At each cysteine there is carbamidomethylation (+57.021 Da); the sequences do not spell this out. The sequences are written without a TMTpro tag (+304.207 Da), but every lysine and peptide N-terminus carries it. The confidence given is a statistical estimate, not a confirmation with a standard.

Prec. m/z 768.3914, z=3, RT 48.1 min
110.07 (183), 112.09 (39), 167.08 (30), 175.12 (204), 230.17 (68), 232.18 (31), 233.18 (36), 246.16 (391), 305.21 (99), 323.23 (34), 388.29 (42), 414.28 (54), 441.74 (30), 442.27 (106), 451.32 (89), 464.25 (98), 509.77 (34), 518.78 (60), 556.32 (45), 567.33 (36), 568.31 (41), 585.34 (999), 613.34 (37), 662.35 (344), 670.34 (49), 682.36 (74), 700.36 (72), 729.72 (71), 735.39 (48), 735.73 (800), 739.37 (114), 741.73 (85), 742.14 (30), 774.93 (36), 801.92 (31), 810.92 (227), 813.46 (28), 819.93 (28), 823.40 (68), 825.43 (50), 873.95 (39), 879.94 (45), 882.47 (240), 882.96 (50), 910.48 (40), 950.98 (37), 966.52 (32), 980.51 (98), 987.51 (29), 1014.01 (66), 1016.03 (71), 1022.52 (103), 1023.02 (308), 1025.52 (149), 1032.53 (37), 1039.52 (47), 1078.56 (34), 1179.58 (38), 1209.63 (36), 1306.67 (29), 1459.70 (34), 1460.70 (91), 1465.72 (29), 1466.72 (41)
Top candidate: HNGSLS[Phospho]PGLEARDPLEAR - 70% or HNGS[Phospho]LSPGLEARDPLEAR - 20%
Observed mass: 2302.152 Da
Identified fragments for the first candidate: 110.07: H immonium; 112.09: R-17 immonium; 175.12: y1; 246.16: y2; 305.21: tag ion; 414.28: a1; 441.74: b6-98^2; 442.27: b1; 464.25: y8^2; 518.78: b8-98^2; 556.32: b2; 567.33: y5-18; 568.31: y5-17; 585.34: y5; 613.34: b3; 662.35: y12^2; 682.36: b4-18; 735.73: prec-98^3; 810.92: b13-98^2; 813.46: b5; 825.43: y16-98^2; 882.47: b6-98; 910.48: y8-17; 980.51: b16-98^2; 1016.03: b17-98^2; 1039.52: y9-17; 1209.63: y11-17; 1306.67: y12-17

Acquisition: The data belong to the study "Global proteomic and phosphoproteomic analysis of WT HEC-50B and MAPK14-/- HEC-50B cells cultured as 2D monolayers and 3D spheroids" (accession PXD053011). organism=Homo sapiens. The sample: strain: HEC-50B; material: cells; time: 12 days culture; extract: phosphopeptides (Fe-NTA enrichment); mixed conditions: wild type and MAPK14 knockout, 2D monolayer and 3D spheroid; fraction: 1. Proteolysis was carried out with trypsin. Recorded with HCD fragmentation (instrument: Orbitrap Exploris 480).